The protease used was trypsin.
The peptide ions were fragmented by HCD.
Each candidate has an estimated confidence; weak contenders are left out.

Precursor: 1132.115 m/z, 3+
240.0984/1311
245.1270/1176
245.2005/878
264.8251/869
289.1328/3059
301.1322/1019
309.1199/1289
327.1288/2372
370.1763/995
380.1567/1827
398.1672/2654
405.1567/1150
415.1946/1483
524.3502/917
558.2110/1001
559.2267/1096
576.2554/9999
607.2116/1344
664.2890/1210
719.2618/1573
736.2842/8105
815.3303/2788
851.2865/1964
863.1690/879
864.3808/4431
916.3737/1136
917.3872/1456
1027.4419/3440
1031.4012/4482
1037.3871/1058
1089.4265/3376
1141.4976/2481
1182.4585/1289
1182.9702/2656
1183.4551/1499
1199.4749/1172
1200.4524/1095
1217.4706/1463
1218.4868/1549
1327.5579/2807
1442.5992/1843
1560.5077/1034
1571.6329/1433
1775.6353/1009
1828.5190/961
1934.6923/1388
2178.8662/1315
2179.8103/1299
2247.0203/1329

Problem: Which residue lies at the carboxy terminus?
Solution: R, arginine.

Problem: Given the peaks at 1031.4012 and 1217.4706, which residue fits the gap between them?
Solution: The distance between the peaks is 186.0694, which fits the residue mass of tryptophan (W), 186.0793.

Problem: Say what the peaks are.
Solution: 576.2554 y5, 736.2842 y6, 864.3808 y7, 1027.4419 y8, 1141.4976 y9, 1327.5579 y10, 664.2890 y10^2, 1442.5992 y11, 1571.6329 y12, 1089.4265 y17^2, 1182.4585 y18^2, 240.0984 b2, 327.1288 b3, 398.1672 b4, 815.3303 b7, 916.3737 b8, 1031.4012 b9, 1217.4706 b10, 559.2267 y5-NH3, 719.2618 y6-NH3, 309.1199 b3-H2O, 380.1567 b4-H2O, 1199.4749 b10-H2O, 1200.4524 b10-NH3, 245.1270 internal PF, 289.1328 internal C(cam)K, 405.1567 internal PFC(cam), 1182.9702 y18^2 iso1

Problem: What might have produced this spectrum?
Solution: (pyro)-QQSAC(cam)KETDWPFC(cam)SDEDWNYKC(cam)PSGC(cam)R, very strong

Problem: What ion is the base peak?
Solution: Ion y5 is the peak at m/z 576.2554: the last 5 residues (PSGCR), charge 1+.

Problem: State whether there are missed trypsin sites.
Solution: After K6 and K21; 2 in total.

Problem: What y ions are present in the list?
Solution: y5, y6, y7, y8, y9, y10, y11, y12, y17 and y18.